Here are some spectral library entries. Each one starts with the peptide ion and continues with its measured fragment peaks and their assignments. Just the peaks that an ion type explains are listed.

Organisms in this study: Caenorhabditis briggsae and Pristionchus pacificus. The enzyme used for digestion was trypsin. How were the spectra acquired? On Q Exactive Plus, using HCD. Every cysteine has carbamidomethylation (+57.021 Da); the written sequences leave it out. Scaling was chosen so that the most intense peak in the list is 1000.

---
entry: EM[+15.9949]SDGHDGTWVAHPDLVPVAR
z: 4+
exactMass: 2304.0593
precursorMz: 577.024
mz: [159.092,175.119,213.087,221.643,246.156,259.075,326.171,345.224,433.759,442.278,502.291,587.342,609.648,647.990,654.429,677.002,680.384,759.415,816.929,866.514,873.861]
RelativeIntensity: [423,179,218,310,86,304,98,100,142,1000,74,121,137,133,138,508,133,83,163,526,234]
assignment: ["imm W","y1","b2-CH4SO","y4^2","y2","b2-H2O","internal PDL","y3","y8^2","y4","y9^2","y11^2","y17^3","y18^3","y6","y19^3","y12^2","y14^2","y15^2","y8","b16-H2O^2"]
Certainty: high, 99%

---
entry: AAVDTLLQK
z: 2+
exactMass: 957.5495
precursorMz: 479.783
mz: [72.082,74.061,84.082,86.097,101.072,115.087,129.103,130.086,143.082,143.118,147.113,171.113,187.108,197.129,215.103,215.139,242.150,257.161,258.145,275.172,312.155,330.165,388.254,399.739,408.747,443.251,501.341,571.308,699.398,717.413,816.484,887.514]
RelativeIntensity: [1000,52,75,407,52,553,135,62,623,105,144,73,67,109,102,36,81,40,74,123,26,39,72,58,67,44,47,29,42,511,340,52]
assignment: ["imm V","imm T","imm K-NH3","imm L/I","imm Q","a2","y1-H2O","y1-NH3","b2","internal AV-CO","y1","internal AV","internal VD-CO","internal TL-H2O","internal VD","internal TL","b3","y2-H2O","y2-NH3","y2","internal DTL-H2O","internal DTL","y3","y7-H2O^2","y7^2","internal DTLL","y4","b6","y6-H2O","y6","y7","y8"]
Certainty: high, 99%

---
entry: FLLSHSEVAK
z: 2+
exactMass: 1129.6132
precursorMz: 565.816
mz: [84.081,86.097,110.072,120.081,129.102,130.086,143.118,147.113,171.113,201.124,218.150,233.165,261.160,335.680,374.241,379.195,435.738,492.280,533.292,556.811,653.325,670.355,757.387,814.406,870.469]
RelativeIntensity: [240,1000,119,589,315,159,68,301,91,87,153,875,622,77,69,94,340,202,86,72,89,135,427,73,551]
assignment: ["imm K-NH3","imm L/I","imm H","imm F","y1-H2O","y1-NH3","internal VA-CO","y1","internal VA","y2-NH3","y2","a2","b2","y6^2","b3","y7^2","y8^2","y9^2","y5","p-H2O^2","y6-NH3","y6","y7","b7","y8"]
Certainty: high, 99%